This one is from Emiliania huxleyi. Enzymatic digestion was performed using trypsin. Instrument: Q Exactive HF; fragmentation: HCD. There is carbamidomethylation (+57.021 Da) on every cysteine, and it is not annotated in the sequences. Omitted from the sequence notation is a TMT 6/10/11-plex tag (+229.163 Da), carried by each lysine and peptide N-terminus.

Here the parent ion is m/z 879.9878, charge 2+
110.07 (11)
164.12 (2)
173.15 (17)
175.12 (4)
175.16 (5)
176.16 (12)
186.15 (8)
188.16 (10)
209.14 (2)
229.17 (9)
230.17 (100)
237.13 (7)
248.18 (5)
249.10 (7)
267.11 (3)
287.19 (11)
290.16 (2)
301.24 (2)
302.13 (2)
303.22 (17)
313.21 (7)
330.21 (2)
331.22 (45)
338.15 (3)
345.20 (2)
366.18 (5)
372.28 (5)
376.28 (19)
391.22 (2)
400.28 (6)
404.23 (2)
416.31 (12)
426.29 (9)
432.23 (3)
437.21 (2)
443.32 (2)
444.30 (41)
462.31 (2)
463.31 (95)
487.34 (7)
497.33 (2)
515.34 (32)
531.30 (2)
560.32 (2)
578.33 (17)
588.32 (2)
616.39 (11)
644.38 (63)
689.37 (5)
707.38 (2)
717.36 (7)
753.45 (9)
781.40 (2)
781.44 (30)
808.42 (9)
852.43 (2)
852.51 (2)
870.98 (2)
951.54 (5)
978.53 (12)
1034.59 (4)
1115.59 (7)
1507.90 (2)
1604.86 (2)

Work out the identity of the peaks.
376.28: y1, 463.31: y2, 578.33: y3, 707.38: y4, 808.42: y5, 978.53: y7, 1115.59: y8, 331.22: b1, 444.30: b2, 515.34: b3, 644.38: b4, 781.44: b5, 951.54: b7, 560.32: y3-H2O, 689.37: y4-H2O, 426.29: b2-H2O, 497.33: b3-H2O, 1034.59: b8-H2O, 303.22: a1, 416.31: a2, 487.34: a3, 616.39: a4, 753.45: a5, 870.98: precursor-H2O++, 209.14: int(HV-CO), 237.13: int(HV), 249.10: int(EH-H2O), 267.11: int(EH), 338.15: int(AEH), 366.18: int(EHV), 437.21: int(AEHV), 110.07: immonium H, 230.17: intact tag

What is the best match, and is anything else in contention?
TLAEHVATEDSK (99%)

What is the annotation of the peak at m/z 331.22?
The ion observed at m/z 331.22 is b1. It represents the first residue (T), charge 1+.

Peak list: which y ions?
y1, y2, y3, y4, y5, y7 and y8.

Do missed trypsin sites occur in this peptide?
Missed cleavages: none.